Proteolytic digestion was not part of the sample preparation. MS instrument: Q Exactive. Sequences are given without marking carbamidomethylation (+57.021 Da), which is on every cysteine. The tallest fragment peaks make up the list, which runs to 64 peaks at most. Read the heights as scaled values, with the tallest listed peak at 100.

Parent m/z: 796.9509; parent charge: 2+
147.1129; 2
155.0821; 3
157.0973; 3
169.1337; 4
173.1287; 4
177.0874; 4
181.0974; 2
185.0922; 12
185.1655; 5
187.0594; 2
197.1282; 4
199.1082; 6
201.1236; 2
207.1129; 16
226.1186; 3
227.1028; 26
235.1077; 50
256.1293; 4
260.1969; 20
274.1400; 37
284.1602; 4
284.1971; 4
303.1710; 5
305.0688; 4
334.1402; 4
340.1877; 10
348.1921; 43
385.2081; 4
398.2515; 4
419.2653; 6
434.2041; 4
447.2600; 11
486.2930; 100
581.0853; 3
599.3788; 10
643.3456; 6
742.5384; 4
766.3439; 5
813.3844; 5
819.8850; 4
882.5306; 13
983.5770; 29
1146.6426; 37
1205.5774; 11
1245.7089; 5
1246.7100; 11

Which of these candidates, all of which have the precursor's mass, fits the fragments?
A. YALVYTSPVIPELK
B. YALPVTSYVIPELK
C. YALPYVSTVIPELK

The answer is A, YALVYTSPVIPELK. Matched b and y fragment ions: 12 for A, 7 for B and 7 for C.

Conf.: 99%
Annotated peaks: 147.1129: y1+ | 260.1969: y2+ | 486.2930: y4+ | 599.3788: y5+ | 398.2515: y7++ | 882.5306: y8+ | 983.5770: y9+ | 1146.6426: y10+ | 1245.7089: y11+ | 235.1077: b2+ | 348.1921: b3+ | 447.2600: b4+ | 207.1129: a2+ | 419.2653: a4+ | 157.0973: internal SP-CO | 169.1337: internal PV-CO | 185.0922: internal SP | 197.1282: internal PV | 199.1082: internal PE-CO | 227.1028: internal PE | 284.1602: internal SPV | 284.1971: internal ALV | 340.1877: internal IPE | 385.2081: internal TSPV